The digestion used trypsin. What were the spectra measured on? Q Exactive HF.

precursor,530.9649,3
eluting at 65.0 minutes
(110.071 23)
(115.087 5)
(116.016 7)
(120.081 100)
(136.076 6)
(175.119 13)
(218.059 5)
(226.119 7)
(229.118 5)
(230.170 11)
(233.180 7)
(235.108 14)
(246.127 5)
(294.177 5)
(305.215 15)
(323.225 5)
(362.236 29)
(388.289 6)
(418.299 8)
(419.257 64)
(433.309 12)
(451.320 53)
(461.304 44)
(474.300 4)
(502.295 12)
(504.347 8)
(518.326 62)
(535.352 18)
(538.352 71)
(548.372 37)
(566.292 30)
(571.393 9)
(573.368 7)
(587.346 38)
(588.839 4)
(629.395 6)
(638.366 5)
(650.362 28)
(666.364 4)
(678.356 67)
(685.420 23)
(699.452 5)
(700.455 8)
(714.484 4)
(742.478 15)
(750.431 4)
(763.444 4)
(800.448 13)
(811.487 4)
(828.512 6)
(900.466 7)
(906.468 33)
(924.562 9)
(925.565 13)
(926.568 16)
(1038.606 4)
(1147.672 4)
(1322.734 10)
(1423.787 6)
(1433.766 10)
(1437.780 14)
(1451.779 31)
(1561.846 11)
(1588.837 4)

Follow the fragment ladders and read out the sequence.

The precursor ion (m/z 530.9649, charge 3+) has a neutral mass of 1589.873 Da.

y series read C-terminus first; origin at water plus a proton (19.018):
y1 451.320: +432.302 = K(+304.21)
y2 538.352: +87.032 = S
y3 685.420: +147.068 = F
y4 800.448: +115.028 = D
Step from the last y ion to MH+: 790.43 = residues left unassigned

b series, N-terminal end first, starting from the mass of a proton (1.007):
b1 362.236: +361.229 = G with the terminal +304.21
b2 461.304: +99.068 = V
b3 518.326: +57.022 = G
b4 678.356: +160.030 = C(+57.02)
b6 906.468: +228.112 = perhaps D + L/I, or E + V, or M + P (order unknown)
Spacing between the final b ion and MH+ minus water: 666.40 = residues left unassigned

Joining the ladders at b 678.356 and y 800.448: 113.08 = L/I

The sequence assigned to this spectrum is (tmtpro)-GVGC(cam)LDFSK(tmtpro), and its computed mass is 1589.873 Da. The masses do not tell L from I, so that choice is not read from the ladders.

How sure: secure
Fragment ions: 120.08: immonium F | 218.06: int(GC(cam)) | 229.12: int(LD) | 235.11: int(FS) | 305.22: cleaved tag | 362.24: b1 | 433.31: a2 | 451.32: y1 | 461.30: b2 | 518.33: b3 | 538.35: y2 | 650.36: a4 | 678.36: b4 | 685.42: y3 | 800.45: y4 | 906.47: b6